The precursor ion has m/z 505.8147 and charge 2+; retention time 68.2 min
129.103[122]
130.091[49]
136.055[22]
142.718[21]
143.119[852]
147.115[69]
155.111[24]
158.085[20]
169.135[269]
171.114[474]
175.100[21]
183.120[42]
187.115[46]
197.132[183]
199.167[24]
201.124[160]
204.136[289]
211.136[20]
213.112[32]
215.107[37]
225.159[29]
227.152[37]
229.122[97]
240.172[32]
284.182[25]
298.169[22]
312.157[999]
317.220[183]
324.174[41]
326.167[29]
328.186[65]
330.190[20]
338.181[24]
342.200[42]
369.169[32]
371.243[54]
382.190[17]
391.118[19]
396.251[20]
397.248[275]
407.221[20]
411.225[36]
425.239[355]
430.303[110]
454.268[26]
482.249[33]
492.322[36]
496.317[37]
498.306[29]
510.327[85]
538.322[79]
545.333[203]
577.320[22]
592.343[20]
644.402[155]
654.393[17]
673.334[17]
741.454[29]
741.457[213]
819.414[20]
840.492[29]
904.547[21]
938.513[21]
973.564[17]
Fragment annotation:
129.103 → y1-H2O
143.119 → a2
147.115 → y1
171.114 → b2
204.136 → y2
312.157 → int(PVD)
317.220 → y3
328.186 → int(VDL)
411.225 → int(VPVD)
425.239 → int(PVDL)
430.303 → y4
545.333 → y5
644.402 → y6
741.454 → y7
Top hit: AVVPVDLLGK (very high)
Mods: none
Formula: C47H83N11O13
Calculated monoisotopic mass: 1009.6172 Da
Intensity explained: 61%
Backbone bonds with an ion: 8 of 9
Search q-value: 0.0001
Taxon: Corynebacterium glutamicum

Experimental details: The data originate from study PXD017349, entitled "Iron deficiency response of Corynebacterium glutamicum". The sample was sourced from Corynebacterium glutamicum ATCC 13032. The sample: strain: ATCC 13032; genotype: wild type; material: cells; medium: glucose minimal medium; time: late exponential phase; treatment: regular iron; dose: 36 µM iron. The protease here was trypsin. Measured on TripleTOF 6600.